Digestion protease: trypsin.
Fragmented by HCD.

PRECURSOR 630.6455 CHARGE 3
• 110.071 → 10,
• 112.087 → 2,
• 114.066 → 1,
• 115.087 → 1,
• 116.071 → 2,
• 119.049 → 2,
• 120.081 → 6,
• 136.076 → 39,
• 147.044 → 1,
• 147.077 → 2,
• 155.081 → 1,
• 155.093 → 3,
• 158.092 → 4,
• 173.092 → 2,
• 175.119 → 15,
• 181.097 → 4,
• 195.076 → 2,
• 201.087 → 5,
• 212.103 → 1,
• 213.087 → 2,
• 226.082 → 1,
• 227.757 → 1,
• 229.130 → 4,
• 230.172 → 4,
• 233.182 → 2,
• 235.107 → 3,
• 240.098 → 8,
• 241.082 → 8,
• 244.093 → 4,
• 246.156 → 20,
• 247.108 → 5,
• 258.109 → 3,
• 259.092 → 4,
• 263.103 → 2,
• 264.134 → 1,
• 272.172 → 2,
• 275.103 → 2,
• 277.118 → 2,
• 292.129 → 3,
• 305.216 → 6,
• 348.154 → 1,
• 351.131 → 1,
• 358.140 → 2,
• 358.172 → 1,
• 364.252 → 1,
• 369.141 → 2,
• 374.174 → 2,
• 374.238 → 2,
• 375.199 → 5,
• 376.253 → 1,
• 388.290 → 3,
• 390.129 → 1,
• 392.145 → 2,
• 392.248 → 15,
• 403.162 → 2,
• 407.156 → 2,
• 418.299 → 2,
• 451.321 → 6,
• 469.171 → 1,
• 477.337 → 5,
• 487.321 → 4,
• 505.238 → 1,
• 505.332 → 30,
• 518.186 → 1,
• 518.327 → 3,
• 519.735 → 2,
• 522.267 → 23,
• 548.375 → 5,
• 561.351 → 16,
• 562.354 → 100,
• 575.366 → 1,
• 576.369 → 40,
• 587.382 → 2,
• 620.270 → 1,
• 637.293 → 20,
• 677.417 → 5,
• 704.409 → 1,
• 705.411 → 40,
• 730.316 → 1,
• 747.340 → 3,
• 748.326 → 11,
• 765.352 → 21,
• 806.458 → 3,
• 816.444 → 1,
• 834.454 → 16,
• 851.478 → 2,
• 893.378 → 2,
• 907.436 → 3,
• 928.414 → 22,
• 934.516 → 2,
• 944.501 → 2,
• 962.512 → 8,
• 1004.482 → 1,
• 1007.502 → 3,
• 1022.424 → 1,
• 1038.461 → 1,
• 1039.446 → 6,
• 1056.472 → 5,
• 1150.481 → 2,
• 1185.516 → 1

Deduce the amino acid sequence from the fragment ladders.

With a charge of 3+, the precursor at m/z 630.6455 amounts to 1888.915 Da as a neutral molecule.

y series, read from the C-terminus, beginning at water plus a proton (19.018):
y1 175.119: +156.101 = R
y2 246.156: +71.037 = A
y3 375.199: +129.043 = E
y4 522.267: +147.068 = F
y5 637.293: +115.026 = D
y6 765.352: +128.059 = Q
y7 928.414: +163.062 = Y
y8 1056.472: +128.058 = Q
y9 1185.516: +129.044 = E
What remains between the final y ion and the whole peptide (MH+)? 704.41 = a gap (residues unknown)

b series, read from the N-terminus, beginning at a proton (1.007):
b1 392.248: +391.241 = S with the terminal +304.21
b2 505.332: +113.084 = L/I
b3 576.369: +71.037 = A
b4 705.411: +129.042 = E
b5 834.454: +129.043 = E
b6 962.512: +128.058 = Q

It matches [TMTpro]-SLAEEQYQDFEAR, which is 1888.913 Da by calculation. The masses do not tell L from I, so that choice is not read from the ladders.

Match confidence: very high
Ion assignments:
ion	m/z
b3	576.369
b4	705.411
Imm-Y	136.076
b2	505.332
y4	522.267
y7	928.414
y6	765.352
y2	246.156
y5	637.293
b5	834.454
b1	392.248
y1	175.119
y6-NH3	748.326
b6	962.512
int(EQ-H2O)	240.098
int(EE-H2O)	241.082
y8-NH3	1039.446
Imm-F	120.081
whole tag	305.216
a2	477.337
a4	677.417
a3	548.375
y3	375.199
int(AE)	201.087
y8	1056.472
b2-H2O	487.321
int(EE)	259.092
y2-NH3	229.130
y1-NH3	158.092
int(QD)	244.093
y6-H2O	747.340
int(EQ)	258.109
a5	806.458
int(DF-CO)	235.107
int(QY)	292.129
int(DF)	263.103
int(YQD)	407.156
a6	934.516
y6-H2O++	374.174
b6-H2O	944.501
int(FE)	277.118
int(AE-CO)	173.092
y8-H2O++	519.735
int(DFE)	392.145
Imm-R-NH3	112.087
y8-H2O	1038.461
y4-NH3	505.238
y3-NH3	358.172
int(QY-CO)	264.134
int(FEA)	348.154
y5-NH3	620.270
y9	1185.516
b5-H2O	816.444
a1	364.252